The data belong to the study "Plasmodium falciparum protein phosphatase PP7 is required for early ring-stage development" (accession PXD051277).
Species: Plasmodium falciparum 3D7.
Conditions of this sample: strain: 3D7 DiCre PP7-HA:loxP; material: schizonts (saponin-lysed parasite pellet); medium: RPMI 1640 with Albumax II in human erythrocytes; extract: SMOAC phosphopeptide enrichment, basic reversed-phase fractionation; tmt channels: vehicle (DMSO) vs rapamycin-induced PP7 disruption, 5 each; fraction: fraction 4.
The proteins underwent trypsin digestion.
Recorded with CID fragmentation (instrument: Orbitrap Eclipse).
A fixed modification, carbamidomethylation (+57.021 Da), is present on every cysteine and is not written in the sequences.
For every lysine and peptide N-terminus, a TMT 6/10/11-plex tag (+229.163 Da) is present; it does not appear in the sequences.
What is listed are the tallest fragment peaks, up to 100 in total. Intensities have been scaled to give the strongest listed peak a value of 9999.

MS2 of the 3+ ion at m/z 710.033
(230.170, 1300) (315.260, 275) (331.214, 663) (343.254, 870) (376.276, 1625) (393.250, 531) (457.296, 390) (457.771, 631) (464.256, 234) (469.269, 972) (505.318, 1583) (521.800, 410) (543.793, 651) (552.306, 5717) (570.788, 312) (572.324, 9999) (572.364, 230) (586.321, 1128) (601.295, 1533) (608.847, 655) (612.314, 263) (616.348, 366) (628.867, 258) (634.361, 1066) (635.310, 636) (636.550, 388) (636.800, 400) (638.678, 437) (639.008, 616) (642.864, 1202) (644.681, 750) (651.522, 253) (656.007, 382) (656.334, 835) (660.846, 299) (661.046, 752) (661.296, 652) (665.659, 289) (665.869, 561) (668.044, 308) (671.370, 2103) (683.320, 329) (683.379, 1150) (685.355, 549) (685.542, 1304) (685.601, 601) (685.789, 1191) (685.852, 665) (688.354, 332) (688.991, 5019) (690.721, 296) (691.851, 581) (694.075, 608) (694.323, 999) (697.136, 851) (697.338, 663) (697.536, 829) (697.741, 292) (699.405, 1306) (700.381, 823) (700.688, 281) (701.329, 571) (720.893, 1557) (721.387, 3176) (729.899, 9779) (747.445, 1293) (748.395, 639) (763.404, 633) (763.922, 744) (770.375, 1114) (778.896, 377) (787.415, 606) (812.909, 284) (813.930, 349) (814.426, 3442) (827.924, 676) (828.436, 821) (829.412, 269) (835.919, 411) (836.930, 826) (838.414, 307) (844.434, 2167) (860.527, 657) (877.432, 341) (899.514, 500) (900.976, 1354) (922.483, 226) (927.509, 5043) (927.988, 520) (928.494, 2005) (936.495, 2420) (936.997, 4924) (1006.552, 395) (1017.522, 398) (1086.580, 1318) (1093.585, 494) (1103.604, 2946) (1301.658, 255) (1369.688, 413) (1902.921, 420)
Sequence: INDQNIPS[Phospho]FEREK
Estimated confidence: almost certain, 99%
Other candidates: nothing close
Chemical formula: C84[13C]8H149N22[15N]2O31P; Theoretical neutral mass: 2127.0767 Da; Bond coverage: 10 of 12; Protein: Symplekin C-terminal domain-containing protein (PF3D7_1218200, Q8I5M6); Taxon: Plasmodium falciparum; Measured neutral mass: 2127.077 Da
Peak assignments: 376.276 (y1) | 505.318 (y2) | 331.214 (y3 2+) | 469.269 (y5 2+) | 601.295 (y7 2+) | 343.254 (b1) | 457.296 (b2) | 572.324 (b3) | 700.381 (b4) | 814.426 (b5) | 927.509 (b6) | 1103.604 (y7-H3PO4) | 552.306 (y7-H3PO4 2+) | 608.847 (y8-H3PO4 2+) | 665.869 (y9-H3PO4 2+) | 729.899 (y10-H3PO4 2+) | 770.375 (y10-NH3 2+) | 787.415 (y11-H3PO4 2+) | 844.434 (y12-H3PO4 2+) | 1006.552 (b7-H2O) | 1093.585 (b8-H3PO4) | 1369.688 (b10-H3PO4) | 763.404 (b11-H3PO4 2+) | 827.924 (b12-H3PO4 2+) | 315.260 (a1) | 899.514 (a6) | 230.170 (cleaved tag)